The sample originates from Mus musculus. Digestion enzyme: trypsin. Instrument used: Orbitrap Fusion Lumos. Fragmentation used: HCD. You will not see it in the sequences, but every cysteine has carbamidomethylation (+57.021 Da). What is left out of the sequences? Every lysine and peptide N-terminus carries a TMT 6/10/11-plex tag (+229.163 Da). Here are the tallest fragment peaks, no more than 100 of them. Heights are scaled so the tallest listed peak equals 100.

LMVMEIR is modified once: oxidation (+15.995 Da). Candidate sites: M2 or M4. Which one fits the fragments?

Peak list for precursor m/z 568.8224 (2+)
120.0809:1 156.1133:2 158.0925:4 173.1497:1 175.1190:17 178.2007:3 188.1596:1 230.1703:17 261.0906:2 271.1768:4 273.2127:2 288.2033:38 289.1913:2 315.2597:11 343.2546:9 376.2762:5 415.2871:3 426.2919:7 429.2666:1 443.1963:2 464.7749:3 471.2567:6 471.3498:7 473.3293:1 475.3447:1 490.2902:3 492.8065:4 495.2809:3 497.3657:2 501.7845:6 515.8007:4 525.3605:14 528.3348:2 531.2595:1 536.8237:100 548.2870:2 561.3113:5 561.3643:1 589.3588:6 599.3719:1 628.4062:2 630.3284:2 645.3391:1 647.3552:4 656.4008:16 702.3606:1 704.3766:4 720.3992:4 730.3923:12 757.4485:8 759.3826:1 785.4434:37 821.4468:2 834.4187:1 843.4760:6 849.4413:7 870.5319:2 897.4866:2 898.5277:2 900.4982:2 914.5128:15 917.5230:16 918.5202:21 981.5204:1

The answer is M2, corresponding to LM(+15.99)VMEIR. Putting the modification on M2 matches b2 at 490.2902, b3 at 589.3588 and y5 at 647.3552; putting it on M4 does not.

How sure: secure
Fragment annotation: y1 +R at 175.1190, y2 +I at 288.2033, y4 +ME at 548.2870, y5 +V at 647.3552, b1 +L at 343.2546, b2 +M(+15.99) at 490.2902, b3 +V at 589.3588, b4 +M at 720.3992, b5 +E at 849.4413, y1-NH3 at 158.0925, y2-NH3 at 271.1768, y4-NH3 at 531.2595, y5-NH3 at 630.3284, y6-CH4SO at 730.3923, b2-CH4SO at 426.2919, b3-CH4SO at 525.3605, b4-CH4SO at 656.4008, b5-CH4SO at 785.4434, b6-CH4SO at 898.5277, a1 at 315.2597, a3 at 561.3643, a5 at 821.4468, prec-CH4SO 2+ at 536.8237, cleaved tag at 230.1703